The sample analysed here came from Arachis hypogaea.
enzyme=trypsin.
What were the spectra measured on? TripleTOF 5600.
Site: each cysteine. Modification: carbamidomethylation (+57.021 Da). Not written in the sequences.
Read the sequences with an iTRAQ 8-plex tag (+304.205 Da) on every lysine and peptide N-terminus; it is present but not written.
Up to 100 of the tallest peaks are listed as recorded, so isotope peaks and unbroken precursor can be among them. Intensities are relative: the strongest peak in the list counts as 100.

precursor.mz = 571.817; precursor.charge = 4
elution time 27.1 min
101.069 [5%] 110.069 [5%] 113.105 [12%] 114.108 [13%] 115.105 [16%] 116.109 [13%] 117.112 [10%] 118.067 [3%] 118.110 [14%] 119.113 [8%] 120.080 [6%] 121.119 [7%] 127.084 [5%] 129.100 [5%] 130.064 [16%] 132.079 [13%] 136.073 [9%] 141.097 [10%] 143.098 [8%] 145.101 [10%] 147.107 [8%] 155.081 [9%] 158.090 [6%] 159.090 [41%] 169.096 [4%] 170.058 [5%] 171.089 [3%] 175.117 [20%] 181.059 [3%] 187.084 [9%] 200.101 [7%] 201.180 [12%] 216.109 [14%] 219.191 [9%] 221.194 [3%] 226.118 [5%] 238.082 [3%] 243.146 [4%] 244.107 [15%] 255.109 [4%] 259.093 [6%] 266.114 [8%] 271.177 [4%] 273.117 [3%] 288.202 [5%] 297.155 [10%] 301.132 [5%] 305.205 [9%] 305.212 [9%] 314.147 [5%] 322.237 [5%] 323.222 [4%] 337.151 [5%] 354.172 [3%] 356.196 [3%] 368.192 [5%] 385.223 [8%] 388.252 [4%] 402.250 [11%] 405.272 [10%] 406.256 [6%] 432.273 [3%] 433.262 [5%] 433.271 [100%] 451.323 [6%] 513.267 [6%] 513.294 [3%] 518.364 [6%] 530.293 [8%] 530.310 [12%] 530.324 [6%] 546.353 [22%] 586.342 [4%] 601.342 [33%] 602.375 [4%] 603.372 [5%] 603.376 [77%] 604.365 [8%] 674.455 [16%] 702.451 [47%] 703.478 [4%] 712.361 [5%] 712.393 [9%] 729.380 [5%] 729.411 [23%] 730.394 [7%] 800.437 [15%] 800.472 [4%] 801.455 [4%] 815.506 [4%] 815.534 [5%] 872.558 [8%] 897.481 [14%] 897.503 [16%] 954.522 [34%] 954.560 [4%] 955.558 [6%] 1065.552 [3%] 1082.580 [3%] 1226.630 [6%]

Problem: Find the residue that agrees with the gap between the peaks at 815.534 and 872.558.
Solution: Peak-to-peak difference 57.024; matches glycine (G), residue mass 57.021.

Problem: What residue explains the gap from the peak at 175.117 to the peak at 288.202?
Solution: Difference 113.085, in line with leucine or isoleucine (L/I) (residue mass 113.084).

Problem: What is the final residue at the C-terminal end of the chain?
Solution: Arginine, R.

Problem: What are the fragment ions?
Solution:
  175.12 y1
  288.20 y2
  402.25 y3
  530.31 y4
  601.34 y5
  729.41 y6
  800.44 y7
  897.48 y8
  954.52 y9
  1082.58 y10
  1226.63 y12
  433.27 b1
  546.35 b2
  603.38 b3
  702.45 b4
  815.53 b5
  872.56 b6
  158.09 y1-NH3
  271.18 y2-NH3
  385.22 y3-NH3
  712.36 y6-NH3
  1065.55 y10-NH3
  586.34 b3-NH3
  405.27 a1
  518.36 a2
  674.46 a4
  155.08 internal GP
  226.12 internal GPA
  244.11 internal GW
  297.16 internal PAQ
  301.13 internal GWG
  314.15 internal AQN
  356.20 internal QNL
  368.19 internal PAQA
  159.09 W immonium
  305.21 cleaved tag
  113.11 reporter
  114.11 reporter
  115.11 reporter
  116.11 reporter
  117.11 reporter
  118.11 reporter
  119.11 reporter
  121.12 reporter

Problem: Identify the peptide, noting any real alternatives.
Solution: QIGVIGWGSQGPAQAQNLR
Match probability: 99%

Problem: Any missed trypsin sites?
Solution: Missed sites: 0.

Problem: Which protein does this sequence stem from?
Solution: Ketol-acid reductoisomerase, chloroplastic (Ahy_A08g039902, A0A445BXM8), residues 124 to 142 (other genes whose proteins hold it: 3).

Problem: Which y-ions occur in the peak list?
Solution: y1, y2, y3, y4, y5, y6, y7, y8, y9, y10 and y12.

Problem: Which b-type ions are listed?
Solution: b1, b2, b3, b4, b5 and b6.